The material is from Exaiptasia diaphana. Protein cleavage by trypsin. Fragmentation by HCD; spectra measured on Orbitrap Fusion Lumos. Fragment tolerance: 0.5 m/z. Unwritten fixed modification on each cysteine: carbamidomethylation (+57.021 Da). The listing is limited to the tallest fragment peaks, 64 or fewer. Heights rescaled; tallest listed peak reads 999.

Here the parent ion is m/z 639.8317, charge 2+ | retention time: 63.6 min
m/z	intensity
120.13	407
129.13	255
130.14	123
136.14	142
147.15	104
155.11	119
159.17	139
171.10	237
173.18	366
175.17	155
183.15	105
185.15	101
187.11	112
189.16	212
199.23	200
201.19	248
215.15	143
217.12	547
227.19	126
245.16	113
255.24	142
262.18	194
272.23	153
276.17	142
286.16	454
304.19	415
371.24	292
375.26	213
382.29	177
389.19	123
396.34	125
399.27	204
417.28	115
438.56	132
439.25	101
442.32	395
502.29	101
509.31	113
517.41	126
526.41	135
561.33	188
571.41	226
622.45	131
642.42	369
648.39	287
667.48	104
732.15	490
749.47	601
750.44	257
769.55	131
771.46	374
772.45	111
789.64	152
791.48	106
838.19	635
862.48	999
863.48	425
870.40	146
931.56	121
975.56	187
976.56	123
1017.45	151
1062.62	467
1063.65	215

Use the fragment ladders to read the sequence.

The precursor sits at m/z 639.8317 with charge 2+, so the neutral mass is 1277.649 Da.

The y ladder begins at 19.018 (water plus a proton) and is read from the C-terminus:
y1 147.15: +128.13 = K/Q
y2 262.18: +115.03 = D
y3 375.26: +113.08 = L/I
y4 561.33: +186.07 = W
y5 648.39: +87.06 = S
y6 749.47: +101.08 = T
y7 862.48: +113.01 = L/I
y8 975.56: +113.08 = L/I
y9 1062.62: +87.06 = S
Step from the last y ion to MH+: 216.04 = a gap that may be D + T, or E + S (this step gives no order)

b series, reading in from the N-terminus, initial value a proton (1.007):
b2 217.12: +216.11 = a gap that may be D + T, or E + S (this step gives no order)
b3 304.19: +87.07 = S
b4 417.28: +113.09 = L/I
b ion 1017.45: +600.17 = unidentified residues
Spacing between the final b ion and MH+ minus water: 243.20 = a gap that may be D + K/Q, or E + N, or G + W, or R + S (this step gives no order)

What the steps support is (216.11 Da)SLLTSWLD(K/Q); they leave the rest open. Read L as L or I.

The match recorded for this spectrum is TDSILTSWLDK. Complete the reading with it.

The gap of 216.11 is TD, calculated 216.075.
Whole peptide: calculated 1277.650 Da, measured 1277.649.

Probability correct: 0.99
Fragment ions: 129.13 (y1-H2O), 147.15 (y1), 159.17 (imm W), 189.16 (a2), 217.12 (b2), 245.16 (y2-NH3), 262.18 (y2), 276.17 (a3), 286.16 (b3-H2O), 304.19 (b3), 375.26 (y3), 389.19 (a4), 399.27 (b4-H2O), 417.28 (b4), 502.29 (a5), 561.33 (y4), 648.39 (y5), 749.47 (y6), 750.44 (y6 13C), 862.48 (y7), 863.48 (y7 13C), 975.56 (y8), 976.56 (y8 13C), 1017.45 (b9), 1062.62 (y9), 1063.65 (y9 13C)